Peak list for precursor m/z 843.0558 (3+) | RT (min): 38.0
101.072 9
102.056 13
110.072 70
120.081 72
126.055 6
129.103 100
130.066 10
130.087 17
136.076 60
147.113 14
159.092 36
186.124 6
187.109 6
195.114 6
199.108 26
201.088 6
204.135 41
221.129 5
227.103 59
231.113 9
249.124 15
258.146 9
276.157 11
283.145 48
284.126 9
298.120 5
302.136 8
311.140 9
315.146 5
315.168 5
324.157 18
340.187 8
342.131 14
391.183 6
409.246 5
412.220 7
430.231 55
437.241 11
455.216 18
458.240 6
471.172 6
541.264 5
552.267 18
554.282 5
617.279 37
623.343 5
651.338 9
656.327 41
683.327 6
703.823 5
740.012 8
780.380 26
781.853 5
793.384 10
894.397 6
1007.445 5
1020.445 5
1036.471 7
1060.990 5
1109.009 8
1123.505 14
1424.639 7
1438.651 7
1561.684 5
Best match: FYPPEIDVEWQSNEHPEPEGK, probability 0.90
PTMs: none | Formula: C115H159N27O38 | Error: +4.6 ppm | Explained intensity: 81% | From protein: Immunoglobulin heavy constant mu (IGHM, H9GZQ9) | Residues: 379-399 | Taxon: Equus caballus | Measured neutral mass: 2526.146 Da | Residues the ladder does not order: F1-Y2, P3-Q11, N13-E14, P16-E17, P18-E19
Labelled peaks: 129.103 = y1-H2O, 120.081 = Imm-F, 110.072 = Imm-H, 136.076 = Imm-Y, 227.103 = internal-PE, 430.231 = y4, 283.145 = a2, 204.135 = y2, 656.327 = y6, 617.279 = y11-H2O^2, 159.092 = Imm-W, 199.108 = internal-PE-CO, 324.157 = internal-PPE, 552.267 = internal-PPEID, 455.216 = internal-PEID, 130.087 = y1-NH3, 1123.505 = y10, 147.113 = y1, 102.056 = Imm-E, 437.241 = internal-PPEI, 793.384 = y7, 651.338 = internal-PPEIDV, 101.072 = Imm-Q, 311.140 = b2, 284.126 = internal-PEG, 1109.009 = y19^2, 340.187 = internal-PEI, 1036.471 = y9, 412.220 = y4-H2O, 187.109 = y2-NH3, 195.114 = internal-PP, 186.124 = y2-H2O, 683.327 = internal-PEIDVE, 315.168 = y3-H2O, 541.264 = y5-H2O, 315.146 = internal-WQ, 554.282 = internal-PEIDV

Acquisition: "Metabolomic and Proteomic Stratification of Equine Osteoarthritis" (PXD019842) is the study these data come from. The material is from Equus caballus. Sample details: material: synovial fluid; extract: native (no depletion). Enzymatic digestion was performed using trypsin. Tandem mass spectra were obtained on Q Exactive.